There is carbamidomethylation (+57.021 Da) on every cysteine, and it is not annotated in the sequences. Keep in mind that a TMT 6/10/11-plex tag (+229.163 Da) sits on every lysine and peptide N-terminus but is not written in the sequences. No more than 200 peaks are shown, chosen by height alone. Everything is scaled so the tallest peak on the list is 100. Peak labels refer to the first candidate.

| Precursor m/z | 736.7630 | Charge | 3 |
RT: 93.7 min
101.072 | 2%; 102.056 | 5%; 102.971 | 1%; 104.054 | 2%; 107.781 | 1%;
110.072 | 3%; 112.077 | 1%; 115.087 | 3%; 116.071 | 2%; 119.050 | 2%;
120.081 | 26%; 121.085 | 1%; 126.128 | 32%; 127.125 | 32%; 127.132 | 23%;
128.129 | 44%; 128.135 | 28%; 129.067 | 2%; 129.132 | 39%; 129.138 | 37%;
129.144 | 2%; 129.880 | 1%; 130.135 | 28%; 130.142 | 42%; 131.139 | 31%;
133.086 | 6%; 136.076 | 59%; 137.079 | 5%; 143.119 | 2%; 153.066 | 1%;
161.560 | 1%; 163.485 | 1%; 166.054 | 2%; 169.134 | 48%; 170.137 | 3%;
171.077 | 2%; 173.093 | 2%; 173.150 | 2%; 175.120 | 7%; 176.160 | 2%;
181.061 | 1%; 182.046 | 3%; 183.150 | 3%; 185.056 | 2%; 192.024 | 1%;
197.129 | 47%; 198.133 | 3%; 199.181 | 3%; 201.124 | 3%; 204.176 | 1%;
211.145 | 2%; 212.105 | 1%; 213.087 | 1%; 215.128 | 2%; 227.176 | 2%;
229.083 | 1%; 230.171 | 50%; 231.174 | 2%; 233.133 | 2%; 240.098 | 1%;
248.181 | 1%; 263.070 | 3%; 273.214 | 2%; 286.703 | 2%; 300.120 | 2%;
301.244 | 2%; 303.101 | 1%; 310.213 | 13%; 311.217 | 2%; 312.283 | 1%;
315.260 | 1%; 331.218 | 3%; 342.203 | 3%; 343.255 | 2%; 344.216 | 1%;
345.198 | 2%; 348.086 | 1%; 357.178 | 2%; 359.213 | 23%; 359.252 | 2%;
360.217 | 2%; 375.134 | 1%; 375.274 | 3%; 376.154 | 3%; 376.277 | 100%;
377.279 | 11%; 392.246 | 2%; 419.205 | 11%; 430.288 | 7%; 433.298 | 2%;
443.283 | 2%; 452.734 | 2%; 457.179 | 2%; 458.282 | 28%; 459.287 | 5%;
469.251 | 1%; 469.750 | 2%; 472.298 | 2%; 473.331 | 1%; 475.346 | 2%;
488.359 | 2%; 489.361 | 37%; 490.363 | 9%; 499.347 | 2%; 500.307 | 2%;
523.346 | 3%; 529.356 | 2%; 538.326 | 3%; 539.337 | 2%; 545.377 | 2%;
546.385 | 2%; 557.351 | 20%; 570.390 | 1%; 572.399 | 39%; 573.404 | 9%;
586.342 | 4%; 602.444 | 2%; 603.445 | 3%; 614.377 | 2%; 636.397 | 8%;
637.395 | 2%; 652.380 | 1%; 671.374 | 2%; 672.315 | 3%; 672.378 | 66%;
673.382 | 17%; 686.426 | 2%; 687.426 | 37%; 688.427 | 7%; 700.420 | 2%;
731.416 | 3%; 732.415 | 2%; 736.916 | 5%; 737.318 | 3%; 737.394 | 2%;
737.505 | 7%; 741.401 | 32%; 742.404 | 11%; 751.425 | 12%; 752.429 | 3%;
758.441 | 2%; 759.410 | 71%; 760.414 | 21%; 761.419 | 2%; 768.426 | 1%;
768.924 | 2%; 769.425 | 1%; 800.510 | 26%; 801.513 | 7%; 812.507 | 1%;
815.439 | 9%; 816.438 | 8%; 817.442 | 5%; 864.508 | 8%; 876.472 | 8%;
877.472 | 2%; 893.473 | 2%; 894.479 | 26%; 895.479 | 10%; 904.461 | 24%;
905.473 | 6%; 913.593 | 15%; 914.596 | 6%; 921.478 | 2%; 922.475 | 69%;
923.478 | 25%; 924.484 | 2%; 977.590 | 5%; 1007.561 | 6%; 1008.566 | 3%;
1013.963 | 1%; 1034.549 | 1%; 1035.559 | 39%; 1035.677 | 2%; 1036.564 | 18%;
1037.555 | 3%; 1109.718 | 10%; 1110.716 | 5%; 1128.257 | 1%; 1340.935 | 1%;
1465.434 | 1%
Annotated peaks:
- y1, 376.277
- b5, 759.410
- b6, 922.475
- b4, 672.378
- immonium Y, 136.076
- intact tag, 230.171
- int PV-CO, 169.134
- int PV, 197.129
- reporter ion, 128.129
- reporter ion, 130.142
- b7, 1035.559
- y3-CH4SO, 572.399
- reporter ion, 129.132
- reporter ion, 129.138
- y4-CH4SO, 687.426
- y2, 489.361
- reporter ion, 127.125
- b5-H2O, 741.401
- reporter ion, 126.128
- reporter ion, 131.139
- reporter ion, 130.135
- b2, 458.282
- reporter ion, 128.135
- y5-CH4SO, 800.510
- a6, 894.479
- b6 iso1, 923.478
- b6-H2O, 904.461
- reporter ion, 127.132
- b1, 359.213
- b5 iso1, 760.414
- b3, 557.351
- b7 iso1, 1036.564
- b4 iso1, 673.382
- y6-CH4SO, 913.593
- int LPV, 310.213
- y4, 751.425
- b5-H2O iso1, 742.404
- y1 iso1, 377.279
- a6 iso1, 895.479
- y8-CH4SO, 1109.718
- y2 iso1, 490.363
- y3-CH4SO iso1, 573.404
- y5, 864.508
- y3, 636.397
- y5-CH4SO iso1, 801.513
- a2, 430.288
- y4-CH4SO iso1, 688.427
- y6-CH4SO iso1, 914.596
- a7, 1007.561
- immonium Y iso1, 137.079
- y6, 977.590
- b2 iso1, 459.287
- immonium E, 102.056
- y8-CH4SO iso1, 1110.716
- int PV-CO iso1, 170.137
- a1, 331.218
- int IL-CO, 199.181
- a7 iso1, 1008.566
- int PV iso1, 198.133
- int DM[Oxidation], 263.070
- int LDM[Oxidation], 376.154
- int ILD, 342.203
- y4 iso1, 752.429
- int PVILD, 538.326
- int LP-CO, 183.150
- a5, 731.416
- intact tag iso1, 231.174
- int IL, 227.176
- b6 iso2, 924.484
- reporter ion, 129.144
- int LP, 211.145
- b3-H2O, 539.337
- a3, 529.356
- a5 iso1, 732.415
- immonium M, 104.054
- int LPV iso1, 311.217
- y1-NH3, 359.252
- b5 iso2, 761.419
- b1 iso1, 360.217
- y3 iso1, 637.395
Call: EVVDSYLPVILDM[Oxidation]IK (prob. 0.99)
Precursor error: +6.5 ppm
Intensity explained: 85%
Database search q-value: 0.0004
Protein: Prosaposin (Psap, Q61207)
Residues: 108-122
Precursor neutral mass: 2207.267 Da
Residues whose order the peaks leave open: P8-V9

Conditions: The analysed material came from Mus musculus. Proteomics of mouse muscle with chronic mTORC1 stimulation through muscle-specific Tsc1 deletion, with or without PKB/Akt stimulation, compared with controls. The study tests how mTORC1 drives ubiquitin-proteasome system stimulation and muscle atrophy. Digestion was done with trypsin. Data were collected on Q Exactive HF.